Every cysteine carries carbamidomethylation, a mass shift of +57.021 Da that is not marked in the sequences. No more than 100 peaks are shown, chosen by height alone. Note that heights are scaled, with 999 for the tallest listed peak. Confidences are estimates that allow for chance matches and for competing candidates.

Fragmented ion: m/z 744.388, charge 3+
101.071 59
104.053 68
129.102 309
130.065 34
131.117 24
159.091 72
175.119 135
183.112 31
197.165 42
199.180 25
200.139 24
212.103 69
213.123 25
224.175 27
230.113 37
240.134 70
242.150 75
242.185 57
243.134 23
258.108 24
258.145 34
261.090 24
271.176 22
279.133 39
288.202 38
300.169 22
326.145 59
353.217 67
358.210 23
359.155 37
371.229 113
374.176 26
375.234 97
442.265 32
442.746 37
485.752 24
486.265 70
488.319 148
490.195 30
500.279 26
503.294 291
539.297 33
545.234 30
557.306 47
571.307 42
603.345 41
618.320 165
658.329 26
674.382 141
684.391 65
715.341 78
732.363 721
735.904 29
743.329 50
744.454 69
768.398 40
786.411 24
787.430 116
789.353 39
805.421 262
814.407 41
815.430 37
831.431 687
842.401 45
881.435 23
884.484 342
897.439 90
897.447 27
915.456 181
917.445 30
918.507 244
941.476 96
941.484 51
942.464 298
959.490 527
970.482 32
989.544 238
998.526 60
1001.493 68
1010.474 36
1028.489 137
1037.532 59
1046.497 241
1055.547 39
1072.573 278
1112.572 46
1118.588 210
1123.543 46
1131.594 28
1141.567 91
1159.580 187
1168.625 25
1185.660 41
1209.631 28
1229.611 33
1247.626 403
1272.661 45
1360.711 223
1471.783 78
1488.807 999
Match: EKIWTQEMLLQVNDQSLR (confidence 0.99)
Modified residues: none
Calculated mass: 2230.1416 Da
Explained intensity: 51%
Bonds covered: 15 of 17
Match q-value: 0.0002
Measured neutral mass: 2230.142 Da
Order not shown by the fragments: E1-K2, T5-Q6
Peak labels: Q immonium = 101.07, M immonium = 104.05, W immonium = 159.09, y1 = 175.12, internal TQ-H2O = 212.10, internal TQ = 230.11, b2-H2O = 240.13, internal LQ = 242.15, internal KI = 242.19, internal QE = 258.11, b2 = 258.15, internal EM = 261.09, y2-NH3 = 271.18, y2 = 288.20, internal IW = 300.17, b3-H2O = 353.22, y3-NH3 = 358.21, internal TQE = 359.16, b3 = 371.23, internal EML = 374.18, y3 = 375.23, y4-NH3 = 486.27, internal TQEM = 490.20, y4 = 503.29, b4-H2O = 539.30, internal WTQE = 545.23, b4 = 557.31, y5 = 618.32, y6-NH3 = 715.34, y6 = 732.36, b6-H2O = 768.40, b6 = 786.41, y7-NH3 = 814.41, y7 = 831.43, b7-H2O = 897.45, b7 = 915.46, y8-H2O = 941.48, y8-NH3 = 942.46, y8 = 959.49, b8-H2O = 1028.49, b8 = 1046.50, y9-NH3 = 1055.55, y9 = 1072.57, b9-H2O = 1141.57, b9 = 1159.58, y10-NH3 = 1168.63, y10 = 1185.66, b10 = 1272.66

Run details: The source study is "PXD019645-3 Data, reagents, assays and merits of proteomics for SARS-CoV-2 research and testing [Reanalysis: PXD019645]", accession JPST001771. The sample: material: cells. The protease here was trypsin. These spectra were measured on Orbitrap Fusion Lumos.